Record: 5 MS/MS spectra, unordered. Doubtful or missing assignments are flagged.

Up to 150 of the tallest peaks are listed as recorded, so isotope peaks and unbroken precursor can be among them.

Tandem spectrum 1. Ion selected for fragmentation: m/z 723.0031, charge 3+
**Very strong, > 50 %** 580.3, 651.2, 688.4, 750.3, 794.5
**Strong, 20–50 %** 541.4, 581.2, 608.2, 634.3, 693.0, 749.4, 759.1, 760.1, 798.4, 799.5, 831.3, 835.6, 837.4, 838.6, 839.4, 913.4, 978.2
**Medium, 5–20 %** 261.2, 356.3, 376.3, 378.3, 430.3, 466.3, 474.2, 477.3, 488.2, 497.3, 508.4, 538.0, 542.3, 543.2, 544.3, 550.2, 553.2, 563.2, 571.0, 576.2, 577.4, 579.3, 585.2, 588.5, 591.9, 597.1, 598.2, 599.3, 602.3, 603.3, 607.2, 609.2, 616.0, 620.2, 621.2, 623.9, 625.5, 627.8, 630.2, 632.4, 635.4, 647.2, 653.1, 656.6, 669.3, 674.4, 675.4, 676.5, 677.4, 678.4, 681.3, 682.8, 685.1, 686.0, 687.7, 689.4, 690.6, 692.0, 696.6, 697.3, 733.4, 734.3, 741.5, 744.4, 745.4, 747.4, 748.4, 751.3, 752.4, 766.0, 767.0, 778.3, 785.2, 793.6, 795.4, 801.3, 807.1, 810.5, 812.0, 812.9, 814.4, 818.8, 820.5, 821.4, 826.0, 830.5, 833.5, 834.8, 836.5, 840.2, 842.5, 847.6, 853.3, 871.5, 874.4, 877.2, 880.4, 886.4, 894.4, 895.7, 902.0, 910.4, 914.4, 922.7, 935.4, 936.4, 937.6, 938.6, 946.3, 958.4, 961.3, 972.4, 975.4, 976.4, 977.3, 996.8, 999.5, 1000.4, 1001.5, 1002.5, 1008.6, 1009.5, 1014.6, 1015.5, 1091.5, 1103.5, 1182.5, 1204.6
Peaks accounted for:
- 580.3: y_5
- 794.5: b_15^2 or y_15^2
- 651.2: b_6
- 750.3: b_7
- 759.1: y_14^2 or b_14^2
- 798.4: y_7
- 581.2: y_5 M+1
- 913.4: y_8
- 799.5: y_7 M+1
- 871.5: b_17^2
- 751.3: b_7 M+1
- 914.4: y_8 M+1
- 935.4: b_9
- 1014.6: y_9
- 1002.5: y_19^2
- 627.8: b_12^2
- 563.2: b_5-17
- 577.4: b_11^2
- 261.2: y_2-18
- 1015.5: y_9 M+1
Sequences that fit:
  YAAC[Carbamidomethyl]NAVGQM[Oxidation]ATDFAPGFQK[Label:2H(4)]	85%
  anything else	15%
Intensity explained: 26%

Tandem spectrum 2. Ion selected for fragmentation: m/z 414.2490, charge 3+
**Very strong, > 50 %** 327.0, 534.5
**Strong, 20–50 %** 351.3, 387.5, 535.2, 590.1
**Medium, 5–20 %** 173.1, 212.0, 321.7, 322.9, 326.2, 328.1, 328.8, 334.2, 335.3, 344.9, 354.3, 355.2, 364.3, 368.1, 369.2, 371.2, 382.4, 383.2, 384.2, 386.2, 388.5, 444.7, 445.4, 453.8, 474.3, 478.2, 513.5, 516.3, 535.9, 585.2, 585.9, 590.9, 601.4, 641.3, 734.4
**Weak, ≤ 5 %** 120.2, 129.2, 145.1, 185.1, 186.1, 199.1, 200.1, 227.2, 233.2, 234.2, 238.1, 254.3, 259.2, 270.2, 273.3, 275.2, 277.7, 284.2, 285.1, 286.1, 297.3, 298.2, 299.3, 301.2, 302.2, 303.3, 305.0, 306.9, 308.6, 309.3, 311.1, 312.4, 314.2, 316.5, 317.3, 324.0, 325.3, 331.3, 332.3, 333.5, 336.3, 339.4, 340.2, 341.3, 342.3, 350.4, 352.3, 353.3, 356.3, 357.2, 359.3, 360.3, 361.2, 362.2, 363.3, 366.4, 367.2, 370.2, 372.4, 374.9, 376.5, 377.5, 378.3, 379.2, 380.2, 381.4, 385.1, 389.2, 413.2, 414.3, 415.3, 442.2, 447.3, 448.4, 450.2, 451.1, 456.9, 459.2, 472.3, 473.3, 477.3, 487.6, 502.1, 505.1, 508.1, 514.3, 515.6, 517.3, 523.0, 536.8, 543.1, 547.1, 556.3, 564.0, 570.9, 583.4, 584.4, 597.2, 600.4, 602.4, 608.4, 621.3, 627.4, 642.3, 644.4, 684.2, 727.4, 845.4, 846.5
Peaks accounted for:
- 534.5: y_9^2
- 387.5: b_7-18^2
- 335.3: y_3
- 444.7: b_8-18^2
- 585.2: y_10^2
- 478.2: y_8^2
- 173.1: b_2
- 286.1: b_3
- 450.2: y_4
Sequences that fit:
  ATIR[Label:13C(6)]PVFDPSK[Label:2H(4)]	99%
Intensity explained: 22%

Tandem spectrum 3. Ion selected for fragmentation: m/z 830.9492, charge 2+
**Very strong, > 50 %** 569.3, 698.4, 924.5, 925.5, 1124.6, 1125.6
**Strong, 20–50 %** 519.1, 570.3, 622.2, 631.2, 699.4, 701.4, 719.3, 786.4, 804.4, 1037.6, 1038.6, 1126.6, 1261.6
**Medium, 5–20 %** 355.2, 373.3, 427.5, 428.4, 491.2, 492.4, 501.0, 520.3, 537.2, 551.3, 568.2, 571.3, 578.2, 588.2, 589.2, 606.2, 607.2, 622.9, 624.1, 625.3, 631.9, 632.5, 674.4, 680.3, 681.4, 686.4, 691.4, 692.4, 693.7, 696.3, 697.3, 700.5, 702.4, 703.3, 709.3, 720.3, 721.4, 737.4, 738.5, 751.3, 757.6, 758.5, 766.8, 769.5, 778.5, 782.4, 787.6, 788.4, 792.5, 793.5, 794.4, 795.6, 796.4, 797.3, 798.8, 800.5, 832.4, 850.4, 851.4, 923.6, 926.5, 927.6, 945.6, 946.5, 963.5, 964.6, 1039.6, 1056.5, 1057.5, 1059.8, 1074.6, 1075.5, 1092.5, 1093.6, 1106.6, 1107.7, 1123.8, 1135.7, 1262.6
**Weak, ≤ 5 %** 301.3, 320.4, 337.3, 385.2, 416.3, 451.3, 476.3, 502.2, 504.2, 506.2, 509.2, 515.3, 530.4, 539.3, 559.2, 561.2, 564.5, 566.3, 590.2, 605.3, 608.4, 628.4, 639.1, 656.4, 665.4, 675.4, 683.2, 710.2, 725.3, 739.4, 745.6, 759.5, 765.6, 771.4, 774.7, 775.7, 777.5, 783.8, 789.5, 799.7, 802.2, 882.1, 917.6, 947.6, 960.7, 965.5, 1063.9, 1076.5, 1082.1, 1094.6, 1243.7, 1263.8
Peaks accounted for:
- 569.3: y_5
- 924.5: y_8
- 1124.6: y_10
- 698.4: y_6
- 1125.6: y_10 M+1
- 925.5: y_8 M+1
- 1037.6: y_9
- 570.3: y_5 M+1
- 1038.6: y_9 M+1
- 719.3: b_7-18
- 1261.6: y_11
- 519.1: b_5-18 or y_9^2
- 699.4: y_6 M+1
- 606.2: b_6-18
- 963.5: b_9
- 737.4: b_7
- 1262.6: y_11 M+1
- 720.3: b_7-18 M+1
- 1074.6: b_10-18
- 537.2: b_5
- 850.4: b_8
- 1092.5: b_10
- 680.3: y_6-18
- 945.6: b_9-18
- 738.5: b_7 M+1
- 624.1: b_6
- 551.3: y_5-18
- 964.6: b_9 M+1
- 1106.6: y_10-18
- 355.2: y_3-18
- 1093.6: b_10 M+1
- 373.3: y_3
- 851.4: b_8 M+1
- 1107.7: y_10-18 M+1
- 509.2: a_5
- 1243.7: y_11-18
Sequences that fit:
  ENGVHSLIIEPVTSR[Label:13C(6)15N(4)]	99%
Intensity explained: 51%

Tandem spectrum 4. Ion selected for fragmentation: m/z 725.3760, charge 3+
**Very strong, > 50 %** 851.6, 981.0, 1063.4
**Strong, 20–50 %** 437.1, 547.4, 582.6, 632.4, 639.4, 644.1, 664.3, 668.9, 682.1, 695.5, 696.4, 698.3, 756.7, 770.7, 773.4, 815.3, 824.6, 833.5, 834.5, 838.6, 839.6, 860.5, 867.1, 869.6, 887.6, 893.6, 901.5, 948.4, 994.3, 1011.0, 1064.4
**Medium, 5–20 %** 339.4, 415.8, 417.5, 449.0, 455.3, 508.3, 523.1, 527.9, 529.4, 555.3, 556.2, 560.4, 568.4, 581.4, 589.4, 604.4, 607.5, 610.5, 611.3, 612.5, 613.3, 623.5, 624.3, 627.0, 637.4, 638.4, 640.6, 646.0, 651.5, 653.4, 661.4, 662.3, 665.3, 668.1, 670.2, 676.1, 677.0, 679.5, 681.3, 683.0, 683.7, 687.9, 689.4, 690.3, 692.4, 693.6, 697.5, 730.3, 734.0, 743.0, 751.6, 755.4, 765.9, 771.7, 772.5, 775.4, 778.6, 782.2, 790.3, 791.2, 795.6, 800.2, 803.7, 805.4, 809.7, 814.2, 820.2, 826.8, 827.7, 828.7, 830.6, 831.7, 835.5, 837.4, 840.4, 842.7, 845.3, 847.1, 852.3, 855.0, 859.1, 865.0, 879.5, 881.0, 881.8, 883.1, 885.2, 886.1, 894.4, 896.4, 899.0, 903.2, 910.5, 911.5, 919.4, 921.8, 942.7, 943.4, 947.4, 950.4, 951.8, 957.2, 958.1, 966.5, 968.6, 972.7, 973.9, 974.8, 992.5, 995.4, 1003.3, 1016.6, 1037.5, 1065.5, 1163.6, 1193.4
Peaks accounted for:
- 1063.4: y_9
- 860.5: y_16^2
- 1064.4: y_9 M+1
- 833.5: y_7
- 948.4: y_8
- 632.4: y_11^2
- 887.6: b_17^2
- 911.5: b_9
- 455.3: b_4
- 966.5: y_18^2
Sequences that fit:
  EILVGDVGQTVDDPYATFVK[Label:13C(6)15N(2)]	55%
  anything else	45%

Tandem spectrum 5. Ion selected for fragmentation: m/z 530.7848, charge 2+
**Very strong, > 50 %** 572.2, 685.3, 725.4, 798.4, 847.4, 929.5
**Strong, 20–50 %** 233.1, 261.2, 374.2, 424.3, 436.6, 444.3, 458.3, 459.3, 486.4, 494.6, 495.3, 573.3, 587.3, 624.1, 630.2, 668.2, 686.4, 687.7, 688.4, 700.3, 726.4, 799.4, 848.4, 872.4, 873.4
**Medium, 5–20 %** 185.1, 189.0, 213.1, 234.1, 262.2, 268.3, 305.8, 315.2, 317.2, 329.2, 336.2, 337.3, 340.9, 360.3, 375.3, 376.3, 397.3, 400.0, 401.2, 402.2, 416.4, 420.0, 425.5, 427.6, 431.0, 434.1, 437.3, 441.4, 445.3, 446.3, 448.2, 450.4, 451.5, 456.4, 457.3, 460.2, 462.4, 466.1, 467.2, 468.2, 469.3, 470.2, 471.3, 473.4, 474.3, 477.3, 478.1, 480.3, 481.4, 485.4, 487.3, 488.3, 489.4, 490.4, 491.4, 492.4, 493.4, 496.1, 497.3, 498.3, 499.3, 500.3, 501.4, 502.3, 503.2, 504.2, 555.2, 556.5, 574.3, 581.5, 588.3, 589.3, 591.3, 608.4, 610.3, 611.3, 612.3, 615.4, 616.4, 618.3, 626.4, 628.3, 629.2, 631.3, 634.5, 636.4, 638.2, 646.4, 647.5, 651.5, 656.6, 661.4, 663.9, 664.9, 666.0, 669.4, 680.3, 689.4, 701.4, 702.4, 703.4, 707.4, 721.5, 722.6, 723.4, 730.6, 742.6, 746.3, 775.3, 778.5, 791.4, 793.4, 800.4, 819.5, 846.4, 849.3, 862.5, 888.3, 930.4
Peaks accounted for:
- 725.4: y_7
- 929.5: y_9
- 668.2: y_6
- 436.6: y_8^2
- 872.4: y_8
- 726.4: y_7 M+1
- 873.4: y_8 M+1
- 336.2: b_3
- 611.3: y_5
- 930.4: y_9 M+1
- 669.4: y_6 M+1
- 268.3: y_2
- 189.0: b_2
- 793.4: b_8
- 397.3: y_3
- 775.3: b_8-18
- 612.3: y_5 M+1
- 888.3: b_9-18
Sequences that fit:
  MGFGGTLEIK[Label:13C(6)15N(2)]	99%
Intensity explained: 19%

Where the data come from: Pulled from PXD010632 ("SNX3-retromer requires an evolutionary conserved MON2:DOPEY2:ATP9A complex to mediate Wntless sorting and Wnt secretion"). Organism(s): Homo sapiens. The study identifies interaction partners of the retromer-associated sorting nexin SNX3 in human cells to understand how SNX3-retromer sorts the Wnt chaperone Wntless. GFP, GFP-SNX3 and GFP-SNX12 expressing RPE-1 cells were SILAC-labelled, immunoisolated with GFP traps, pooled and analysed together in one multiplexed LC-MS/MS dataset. The sample: strain: RPE-1; material: cell lysate; extract: GFP nanotrap immunoprecipitation; silac channels: GFP (light), GFP-SNX3 (medium), GFP-SNX12 (heavy). The peptides result from digestion with trypsin. Acquisition details: instrument LTQ Orbitrap Velos, fragmentation CID. MS2 resolution: low (0.5 m/z tolerance).